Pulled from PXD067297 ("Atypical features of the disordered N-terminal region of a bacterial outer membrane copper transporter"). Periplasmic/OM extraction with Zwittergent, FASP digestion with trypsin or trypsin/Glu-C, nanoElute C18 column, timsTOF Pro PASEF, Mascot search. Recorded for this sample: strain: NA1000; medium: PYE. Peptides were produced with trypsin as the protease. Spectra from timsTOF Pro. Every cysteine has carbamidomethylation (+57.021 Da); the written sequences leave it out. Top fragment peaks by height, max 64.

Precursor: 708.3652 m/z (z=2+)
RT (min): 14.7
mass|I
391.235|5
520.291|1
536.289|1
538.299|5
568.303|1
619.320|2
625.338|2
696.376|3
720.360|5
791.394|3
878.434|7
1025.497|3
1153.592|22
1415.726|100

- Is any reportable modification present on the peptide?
  No, there is none to report.

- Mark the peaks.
  619.32 = y5 | 720.36 = y6 | 791.39 = y7 | 878.43 = y8 | 1025.50 = y9 | 1153.59 = y10 | 391.24 = b3 | 538.30 = b4 | 625.34 = b5 | 696.38 = b6 | 568.30 = y10-H2O++ | 520.29 = b4-H2O | 1415.73 = prec

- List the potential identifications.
  YVKFSATTSQQR
Probability: 99%

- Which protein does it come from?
  TonB-dependent receptor (CCNA_01859, A0A0H3C8C8), residues 312 to 323.